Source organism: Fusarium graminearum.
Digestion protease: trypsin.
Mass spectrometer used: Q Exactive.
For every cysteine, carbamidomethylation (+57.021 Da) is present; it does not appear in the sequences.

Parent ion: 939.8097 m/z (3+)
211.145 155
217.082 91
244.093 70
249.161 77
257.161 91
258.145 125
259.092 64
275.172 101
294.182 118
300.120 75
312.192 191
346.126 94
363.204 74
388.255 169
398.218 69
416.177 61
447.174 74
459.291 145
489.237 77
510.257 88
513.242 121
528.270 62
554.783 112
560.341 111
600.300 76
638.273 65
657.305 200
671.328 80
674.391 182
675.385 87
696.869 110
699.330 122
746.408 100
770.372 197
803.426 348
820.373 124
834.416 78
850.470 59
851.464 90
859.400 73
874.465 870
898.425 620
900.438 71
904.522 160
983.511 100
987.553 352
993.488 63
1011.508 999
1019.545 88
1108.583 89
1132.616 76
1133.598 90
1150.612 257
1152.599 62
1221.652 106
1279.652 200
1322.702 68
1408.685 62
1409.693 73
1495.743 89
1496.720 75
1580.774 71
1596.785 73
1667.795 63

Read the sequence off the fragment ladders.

Precursor m/z 939.8097, charge 3+, neutral mass 2816.407 Da.

y ladder, read from the C-terminal end, beginning with water plus a proton (19.018):
y2 275.172: +256.154 = perhaps K + Q (order unknown)
y3 388.255: +113.083 = L/I
y4 459.291: +71.036 = A
y5 560.341: +101.050 = T
y6 674.391: +114.050 = N
y7 803.426: +129.035 = E
y8 874.465: +71.039 = A
y9 987.553: +113.088 = L/I
y10 1150.612: +163.059 = Y
y11 1279.652: +129.040 = E
y12 1408.685: +129.033 = E
Beyond the last y ion, up to the whole peptide (MH+): 1408.73 = an unassigned stretch

b ladder as read from the N-terminus, with a proton (1.007) as the base:
b 398.218: +397.211 = an unassigned stretch
b 513.242: +115.024 = D
b 699.330: +186.088 = W
b 770.372: +71.042 = A
b 898.425: +128.053 = Q
b 1011.508: +113.083 = L/I
b 1221.652: +210.144 = perhaps L/I + P (order unknown)
b 1322.702: +101.050 = T

From b 1322.702, y 1408.685 and the neutral mass: 87.03 = S

Together the steps give [gap 397.211]DWAQL[gap 210.144]TSEEYLAENTAL[gap 256.154], with each open stretch written as its mass. Leu and Ile weigh the same, so both are written L.

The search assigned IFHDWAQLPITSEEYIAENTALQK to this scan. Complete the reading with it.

397.211 = IFH (calculated 397.211)
210.144 = PI (calculated 210.137)
256.154 = QK (calculated 256.154)
Peptide mass: 2816.402 Da (calculated).

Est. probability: 0.99
Annotation: 211.15 [int(LP)], 217.08 [int(SE)], 244.09 [int(EN)], 257.16 [y2-H2O], 258.15 [y2-NH3], 259.09 [int(EE)], 275.17 [y2], 294.18 [int(PIT-H2O)], 312.19 [int(PIT)], 346.13 [int(SEE)], 388.26 [y3], 398.22 [b3], 416.18 [int(AENT)], 447.17 [int(TSEE)], 459.29 [y4], 513.24 [b4], 528.27 [int(PITSE)], 554.78 [b9^2], 560.34 [y5], 671.33 [a5], 674.39 [y6], 699.33 [b5], 770.37 [b6], 803.43 [y7], 834.42 [b14^2], 874.47 [y8], 898.43 [b7], 983.51 [a8], 987.55 [y9], 993.49 [b8-H2O], 1011.51 [b8], 1132.62 [y10-H2O], 1133.60 [y10-NH3], 1150.61 [y10], 1221.65 [b10], 1279.65 [y11], 1322.70 [b11], 1408.69 [y12], 1409.69 [y12 M+1], 1495.74 [y13], 1596.79 [y14], 1667.80 [b14]